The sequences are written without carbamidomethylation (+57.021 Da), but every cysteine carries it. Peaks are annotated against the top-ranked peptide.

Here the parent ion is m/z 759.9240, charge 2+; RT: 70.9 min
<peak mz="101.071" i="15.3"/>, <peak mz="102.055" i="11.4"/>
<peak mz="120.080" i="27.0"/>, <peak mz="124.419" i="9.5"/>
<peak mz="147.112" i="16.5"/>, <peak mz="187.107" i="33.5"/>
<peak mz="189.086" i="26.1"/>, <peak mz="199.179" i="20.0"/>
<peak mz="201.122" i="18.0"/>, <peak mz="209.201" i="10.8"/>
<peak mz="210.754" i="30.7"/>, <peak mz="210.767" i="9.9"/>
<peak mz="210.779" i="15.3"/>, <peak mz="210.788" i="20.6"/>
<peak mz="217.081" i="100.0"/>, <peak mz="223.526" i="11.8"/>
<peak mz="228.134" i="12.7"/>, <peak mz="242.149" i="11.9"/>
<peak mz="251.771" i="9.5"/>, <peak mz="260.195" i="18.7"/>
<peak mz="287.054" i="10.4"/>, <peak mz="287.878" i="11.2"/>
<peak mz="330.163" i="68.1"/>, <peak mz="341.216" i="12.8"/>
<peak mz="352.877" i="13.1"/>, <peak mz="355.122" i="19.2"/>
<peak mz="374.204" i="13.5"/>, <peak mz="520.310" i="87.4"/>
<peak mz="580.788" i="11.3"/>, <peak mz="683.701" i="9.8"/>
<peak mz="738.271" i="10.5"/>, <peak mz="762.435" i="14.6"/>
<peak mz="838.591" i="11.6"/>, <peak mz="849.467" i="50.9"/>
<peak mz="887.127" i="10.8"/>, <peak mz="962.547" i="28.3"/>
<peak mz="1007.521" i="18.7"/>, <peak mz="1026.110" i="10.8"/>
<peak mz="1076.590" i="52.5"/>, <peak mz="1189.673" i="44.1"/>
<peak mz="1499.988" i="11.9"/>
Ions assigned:
- 147.112: y_1 +K
- 260.195: y_2 +L
- 520.310: y_4 +PY
- 762.435: y_6 +EL
- 849.467: y_7 +S
- 962.547: y_8 +L
- 1076.590: y_9 +N
- 1189.673: y_10 +I
- 217.081: b_2 +SE
- 330.163: b_3 +I
- 189.086: a_2
- 201.122: internal LS
- 228.134: internal IN
- 341.216: internal IIN
- 374.204: internal LPY
- 102.055: imm E
Peptide: SEIINLSELPYLK
Confidence: 99%
Could also be: n/a
Elemental formula: C70H115N15O22
Calculated mass: 1517.8341 Da
Explained intensity: 61%
Bonds covered: 9 of 12
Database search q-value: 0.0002
Protein match: Endothelin-converting enzyme 1-like (LOC116299037, A0A6P8I6D8)
Protein positions: 327-339
Measured neutral mass: 1517.833 Da
Stretches of unproven order: S1-E2, E8-L9, P10-Y11

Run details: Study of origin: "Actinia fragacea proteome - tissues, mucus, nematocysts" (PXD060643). Organism: Actinia fragacea. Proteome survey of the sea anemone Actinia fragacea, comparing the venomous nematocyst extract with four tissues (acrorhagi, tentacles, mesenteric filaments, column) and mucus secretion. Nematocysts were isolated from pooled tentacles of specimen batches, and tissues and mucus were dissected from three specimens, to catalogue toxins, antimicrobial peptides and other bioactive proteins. Recorded for this sample: extract: SDT buffer protein extract, trypsin digest. Digestion: trypsin. MS used: Q Exactive HF.